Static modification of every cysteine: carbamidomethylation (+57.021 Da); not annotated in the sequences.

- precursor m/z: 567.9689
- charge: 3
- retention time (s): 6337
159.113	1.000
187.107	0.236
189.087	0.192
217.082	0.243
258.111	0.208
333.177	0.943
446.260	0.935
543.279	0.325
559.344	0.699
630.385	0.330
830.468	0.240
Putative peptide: SVEQVISEEAAIIGEK
How sure: 0.90
Other contenders: n/a
Modifications: none
Formula: C73H124N18O28
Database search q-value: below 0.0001
Source protein: Translation elongation factor Ts (tsf, A0ACD4B1G6)
Observed mass: 1700.885 Da
Fragment assignments: 159.11 = a2, 187.11 = b2, 189.09 = internal SE-28, 217.08 = internal SE, 258.11 = internal EQ, 333.18 = y3, 446.26 = y4, 543.28 = b5, 559.34 = y5, 630.39 = y6, 830.47 = y8

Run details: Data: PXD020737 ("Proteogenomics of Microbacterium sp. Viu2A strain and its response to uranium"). The sample was prepared from Microbacterium sp. Sample details: strain: Viu2A. The protease here was trypsin. The experiment used Q Exactive HF as its mass spectrometer.